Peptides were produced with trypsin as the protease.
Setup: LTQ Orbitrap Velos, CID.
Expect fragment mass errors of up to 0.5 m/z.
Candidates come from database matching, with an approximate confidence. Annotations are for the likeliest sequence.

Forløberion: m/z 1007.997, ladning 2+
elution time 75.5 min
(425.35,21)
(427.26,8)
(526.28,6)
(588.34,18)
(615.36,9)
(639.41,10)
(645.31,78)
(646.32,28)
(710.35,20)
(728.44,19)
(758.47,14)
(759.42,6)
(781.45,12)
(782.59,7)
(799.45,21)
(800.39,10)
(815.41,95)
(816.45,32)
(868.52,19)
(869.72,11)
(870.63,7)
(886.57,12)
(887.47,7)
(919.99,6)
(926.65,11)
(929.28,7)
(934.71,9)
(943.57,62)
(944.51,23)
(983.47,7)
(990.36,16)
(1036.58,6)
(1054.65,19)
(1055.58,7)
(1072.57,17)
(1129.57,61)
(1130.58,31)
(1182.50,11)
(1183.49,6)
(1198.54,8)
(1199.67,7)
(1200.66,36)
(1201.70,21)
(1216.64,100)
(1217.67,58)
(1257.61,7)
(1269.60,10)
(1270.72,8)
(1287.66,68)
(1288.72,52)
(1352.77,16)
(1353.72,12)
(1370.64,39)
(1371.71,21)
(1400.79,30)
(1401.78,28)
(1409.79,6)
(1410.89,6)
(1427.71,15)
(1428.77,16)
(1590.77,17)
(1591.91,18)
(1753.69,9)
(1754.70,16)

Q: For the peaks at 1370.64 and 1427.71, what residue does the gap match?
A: The observed gap, 57.07, agrees with the residue mass of glycine (G), 57.02.

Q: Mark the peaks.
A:
425.35,y3 +YSR
588.34,y4 +Y
645.31,y5 +G
758.47,y6 +L
815.41,y7 +G
943.57,y8 +Q
1129.57,y9 +W
1216.64,y10 +S
1287.66,y11 +A
1400.79,y12 +L
929.28,y16^2+
615.36,b6
728.44,b7 +L
799.45,b8 +A
886.57,b9 +S
1072.57,b10 +W
1200.66,b11 +Q
1257.61,b12 +G
1370.64,b13 +L
1427.71,b14 +G
1590.77,b15 +Y
1198.54,y10-H2O
1269.60,y11-H2O
919.99,y16-H2O^2+
710.35,b7-H2O
781.45,b8-H2O
868.52,b9-H2O
1054.65,b10-H2O
1352.77,b13-H2O
1409.79,b14-H2O
646.32,y5 iso1
759.42,y6 iso1
782.59,b8-H2O iso1
800.39,b8 iso1
816.45,y7 iso1
887.47,b9 iso1
944.51,y8 iso1
1130.58,y9 iso1
1201.70,b11 iso1
1217.67,y10 iso1
1288.72,y11 iso1
1371.71,b13 iso1
1401.78,y12 iso1
1410.89,b14-H2O iso1
1428.77,b14 iso1
1591.91,b15 iso1

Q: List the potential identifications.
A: ASLEDVLASWQGLGYYSR
Confidence: almost certain, 99%
Next best: none in contention

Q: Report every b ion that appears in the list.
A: b6, b7, b8, b9, b10, b11, b12, b13, b14 and b15.

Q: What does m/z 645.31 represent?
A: You are looking at y5 at m/z 645.31, which corresponds to the last 5 residues (GYYSR), charge 1+.

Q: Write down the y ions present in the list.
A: y3, y4, y5, y6, y7, y8, y9, y10, y11, y12 and y16.

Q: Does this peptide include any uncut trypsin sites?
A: None present.